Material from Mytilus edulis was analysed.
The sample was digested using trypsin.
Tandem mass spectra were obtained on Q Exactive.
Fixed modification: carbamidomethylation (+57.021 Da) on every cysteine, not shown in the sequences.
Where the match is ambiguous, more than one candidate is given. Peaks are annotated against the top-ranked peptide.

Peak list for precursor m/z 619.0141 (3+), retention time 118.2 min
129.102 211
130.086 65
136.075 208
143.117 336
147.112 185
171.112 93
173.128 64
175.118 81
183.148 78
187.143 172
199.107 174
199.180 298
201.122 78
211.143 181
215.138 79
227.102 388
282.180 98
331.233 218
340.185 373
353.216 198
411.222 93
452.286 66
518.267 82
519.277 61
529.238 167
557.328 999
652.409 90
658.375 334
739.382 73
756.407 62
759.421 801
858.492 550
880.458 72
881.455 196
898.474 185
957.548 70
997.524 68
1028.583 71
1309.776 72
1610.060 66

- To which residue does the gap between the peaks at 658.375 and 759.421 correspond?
  Gap 101.046: threonine (T), residue mass 101.048.

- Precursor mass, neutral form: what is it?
  Taking the proton mass 1.00728 off the m/z and then multiplying by 3 gives 1854.020 Da.

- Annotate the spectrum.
  147.112 y1 +K
331.233 y3 +IA
557.328 y5 +PE
658.375 y6 +T
759.421 y7 +T
858.492 y8 +V
957.548 y9 +V
1028.583 y10 +A
1309.776 y13 +PLA
171.112 b2 +GI
756.407 b8
898.474 b10 +AA
129.102 y1-H2O
130.086 y1-NH3
201.122 y2-NH3
529.238 b6-NH3
739.382 b8-NH3
880.458 b10-H2O
881.455 b10-NH3
143.117 a2
183.148 internal-PL-CO
199.107 internal-TP
211.143 internal-PL
227.102 internal-PE
282.180 internal-PLA
340.185 internal-PEI
353.216 internal-PLAA
411.222 internal-PEIA
452.286 internal-PLAAV

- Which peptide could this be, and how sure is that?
  GIGNGFPLAAVVTTPEIAK (very high)

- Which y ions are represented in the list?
  y1, y3, y5, y6, y7, y8, y9, y10 and y13.

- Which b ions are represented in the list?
  b2, b8 and b10.

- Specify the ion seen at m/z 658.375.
  That peak, m/z 658.375, is y6: the last 6 residues (TPEIAK), charge 1+.